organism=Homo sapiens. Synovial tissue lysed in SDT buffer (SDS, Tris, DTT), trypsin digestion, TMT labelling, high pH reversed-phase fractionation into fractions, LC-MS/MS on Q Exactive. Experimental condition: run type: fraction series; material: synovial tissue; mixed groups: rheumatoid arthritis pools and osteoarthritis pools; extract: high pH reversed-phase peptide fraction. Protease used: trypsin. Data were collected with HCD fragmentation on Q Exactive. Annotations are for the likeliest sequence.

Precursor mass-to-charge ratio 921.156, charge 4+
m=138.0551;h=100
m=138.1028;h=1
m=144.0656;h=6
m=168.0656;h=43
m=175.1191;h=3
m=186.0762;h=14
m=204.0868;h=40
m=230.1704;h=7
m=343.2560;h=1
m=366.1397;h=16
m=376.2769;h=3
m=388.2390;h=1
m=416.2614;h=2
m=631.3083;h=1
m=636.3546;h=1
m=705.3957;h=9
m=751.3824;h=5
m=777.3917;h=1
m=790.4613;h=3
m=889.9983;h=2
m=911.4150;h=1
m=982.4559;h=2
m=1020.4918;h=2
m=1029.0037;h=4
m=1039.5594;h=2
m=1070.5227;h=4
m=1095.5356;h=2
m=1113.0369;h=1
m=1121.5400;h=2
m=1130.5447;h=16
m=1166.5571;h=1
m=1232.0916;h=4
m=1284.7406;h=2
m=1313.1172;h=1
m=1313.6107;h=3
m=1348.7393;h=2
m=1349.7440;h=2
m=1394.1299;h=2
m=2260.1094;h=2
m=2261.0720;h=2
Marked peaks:
y1: 175.1191
y3: 416.2614
y6: 777.3917
b2: 388.2390
b4: 636.3546
b5: 751.3824
b6: 911.4150
b7: 982.4559
b8: 1095.5356
HexNAc fragment oxonium: 138.0551
HexNAc fragment oxonium: 144.0656
HexNAc-2H2O oxonium: 168.0656
HexNAc-H2O oxonium: 186.0762
HexNAc oxonium: 204.0868
HexHexNAc oxonium: 366.1397
Y0 2+: 1029.0037
Y1 2+: 1130.5447
Y2 2+: 1232.0916
Y3 2+: 1313.1172
Y4 2+: 1394.1299
intact tag: 230.1704
Y3 2+ isotope: 1313.6107
First choice: [+229.1629]-GTFTDC[+57.0215]ALAN[+1622.5816]MTEQIR as its M+2 isotope [90%]
PTMs: a TMT 6/10/11-plex tag on the N-terminus, carbamidomethylation on C6 and an N-glycan of composition HexNAc4Hex5 on N10
Molecular formula: C145[13C]4H244N27[15N]O74S2
Cleavages seen: 9 of 15
Protein's organism: Homo sapiens
Observed mass: 3680.595 Da (M+2 peak)